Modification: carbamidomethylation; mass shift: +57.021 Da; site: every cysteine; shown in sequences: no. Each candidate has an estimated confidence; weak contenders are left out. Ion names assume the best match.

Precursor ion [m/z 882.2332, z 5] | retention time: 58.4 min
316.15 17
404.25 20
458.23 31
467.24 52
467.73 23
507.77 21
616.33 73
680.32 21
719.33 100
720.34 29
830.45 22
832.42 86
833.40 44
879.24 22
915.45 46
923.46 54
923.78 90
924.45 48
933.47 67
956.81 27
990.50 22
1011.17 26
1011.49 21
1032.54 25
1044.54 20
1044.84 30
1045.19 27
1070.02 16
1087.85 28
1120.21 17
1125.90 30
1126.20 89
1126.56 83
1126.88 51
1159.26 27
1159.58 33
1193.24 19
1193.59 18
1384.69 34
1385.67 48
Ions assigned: no assignments
Possible sequences: none found

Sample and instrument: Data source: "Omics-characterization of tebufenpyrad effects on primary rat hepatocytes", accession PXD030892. Sampled organism(s): Rattus norvegicus. Experimental condition: treatment: vehicle (DMSO); dose: 0 µM (1% DMSO); time: 24 h. Proteins were subjected to digestion with trypsin. Run on Q Exactive.